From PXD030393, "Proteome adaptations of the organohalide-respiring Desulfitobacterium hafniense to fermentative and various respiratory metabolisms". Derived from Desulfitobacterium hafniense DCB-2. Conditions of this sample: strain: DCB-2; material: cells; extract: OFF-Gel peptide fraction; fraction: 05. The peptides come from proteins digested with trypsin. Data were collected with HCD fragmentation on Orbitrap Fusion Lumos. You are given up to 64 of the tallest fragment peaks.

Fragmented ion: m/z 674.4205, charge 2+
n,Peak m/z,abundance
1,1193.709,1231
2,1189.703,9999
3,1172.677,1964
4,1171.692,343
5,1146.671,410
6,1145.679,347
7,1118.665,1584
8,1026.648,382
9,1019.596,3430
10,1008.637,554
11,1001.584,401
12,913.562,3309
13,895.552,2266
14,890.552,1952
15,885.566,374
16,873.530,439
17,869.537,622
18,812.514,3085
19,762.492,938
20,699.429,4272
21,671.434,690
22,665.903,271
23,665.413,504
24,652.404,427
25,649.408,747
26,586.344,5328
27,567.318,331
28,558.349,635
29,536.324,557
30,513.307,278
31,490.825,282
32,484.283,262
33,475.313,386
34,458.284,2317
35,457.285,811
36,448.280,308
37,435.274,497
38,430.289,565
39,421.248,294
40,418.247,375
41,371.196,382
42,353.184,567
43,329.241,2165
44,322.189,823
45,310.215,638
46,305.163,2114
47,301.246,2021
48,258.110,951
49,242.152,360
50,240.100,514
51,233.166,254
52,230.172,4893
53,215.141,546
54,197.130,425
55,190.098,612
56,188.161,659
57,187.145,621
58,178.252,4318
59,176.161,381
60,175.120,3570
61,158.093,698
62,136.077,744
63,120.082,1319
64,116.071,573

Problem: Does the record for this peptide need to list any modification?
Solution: Yep: a TMT 6/10/11-plex tag on the N-terminus.

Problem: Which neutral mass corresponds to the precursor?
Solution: Computed: 1346.826 Da. Method: (m/z − 1.00728) × 2.

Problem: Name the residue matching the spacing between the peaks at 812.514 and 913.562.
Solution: The step is 101.048; threonine (T) has residue mass 101.048 and matches it.

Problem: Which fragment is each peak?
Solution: 175.120 y1 +R | 322.189 y2 +F | 435.274 y3 +I | 536.324 y4 +T | 649.408 y5 +L | 762.492 y6 +I | 890.552 y7 +Q | 1019.596 y8 +E | 329.241 b1 +[+229.1629]-V | 458.284 b2 +E | 586.344 b3 +Q | 699.429 b4 +I | 812.514 b5 +L | 913.562 b6 +T | 1026.648 b7 +I | 158.093 y1-NH3 | 305.163 y2-NH3 | 418.247 y3-NH3 | 873.530 y7-NH3 | 1001.584 y8-H2O | 895.552 b6-H2O | 1008.637 b7-H2O | 301.246 a1 | 430.289 a2 | 558.349 a3 | 671.434 a4 | 885.566 a6 | 665.413 precursor-H2O^2 | 665.903 precursor-NH3^2 | 187.145 int(LT-CO) | 197.130 int(LT-H2O) | 215.141 int(LT) | 240.100 int(EQ-H2O) | 242.152 int(QI) | 258.110 int(EQ) | 353.184 int(EQI-H2O) | 371.196 int(EQI) | 484.283 int(EQIL) | 120.082 Imm-F | 230.172 cleaved tag

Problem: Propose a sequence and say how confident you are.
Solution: [+229.1629]-VEQILTIFR - secure

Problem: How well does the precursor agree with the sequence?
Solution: By calculation the m/z is 674.4135, which means an error of +10.4 ppm.

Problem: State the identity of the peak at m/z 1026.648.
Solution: m/z 1026.648 = b7; the first 7 residues (VEQILTI), charge 1+.